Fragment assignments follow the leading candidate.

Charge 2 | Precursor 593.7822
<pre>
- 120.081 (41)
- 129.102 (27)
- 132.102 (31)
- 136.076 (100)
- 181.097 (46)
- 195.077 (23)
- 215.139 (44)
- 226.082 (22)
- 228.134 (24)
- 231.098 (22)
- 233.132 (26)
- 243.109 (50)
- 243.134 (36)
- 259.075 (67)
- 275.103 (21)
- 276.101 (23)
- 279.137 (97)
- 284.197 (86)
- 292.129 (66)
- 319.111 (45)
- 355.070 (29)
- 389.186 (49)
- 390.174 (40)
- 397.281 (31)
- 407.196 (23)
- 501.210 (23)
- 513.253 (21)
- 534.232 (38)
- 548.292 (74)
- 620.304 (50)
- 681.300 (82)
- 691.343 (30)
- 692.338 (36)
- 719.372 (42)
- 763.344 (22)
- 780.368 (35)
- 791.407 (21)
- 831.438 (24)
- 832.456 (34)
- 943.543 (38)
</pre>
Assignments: 132.102 y1, 279.137 y2, 407.196 y3, 292.129 b2, 534.232 b4, 681.300 b5, 780.368 b6, 215.139 y2-64, 389.186 y3-18, 831.438 y7-64, 275.103 b2-17, 763.344 b6-17, 390.174 internal NQF, 120.081 immonium F, 136.076 immonium Y
Best hit: YQNQFVQM(ox)I
Assignment confidence: almost certain
Modified residues: oxidation on M8; Theoretical neutral mass: 1185.5488 Da; Mass error: +0.8 ppm; Intensity explained: 43%; Backbone bonds with an ion: 6 of 8; Protein: Platelet glycoprotein 4 (CD36, P16671); Species: Homo sapiens; Precursor neutral mass: 1185.550 Da; Order not fixed by the main ion series: Y1-Q2, N3-Q4

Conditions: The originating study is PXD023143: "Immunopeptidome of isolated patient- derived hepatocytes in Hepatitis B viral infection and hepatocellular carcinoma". Species sampled: Homo sapiens. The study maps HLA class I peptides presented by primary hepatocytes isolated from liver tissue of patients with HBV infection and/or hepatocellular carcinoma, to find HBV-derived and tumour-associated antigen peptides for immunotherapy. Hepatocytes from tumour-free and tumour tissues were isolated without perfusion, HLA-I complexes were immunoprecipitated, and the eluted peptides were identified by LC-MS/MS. Experimental condition: extract: HLA-I bound peptides (immunoprecipitation). Enzyme field: none; sample not digested. Instrument: Orbitrap Fusion Lumos, HCD.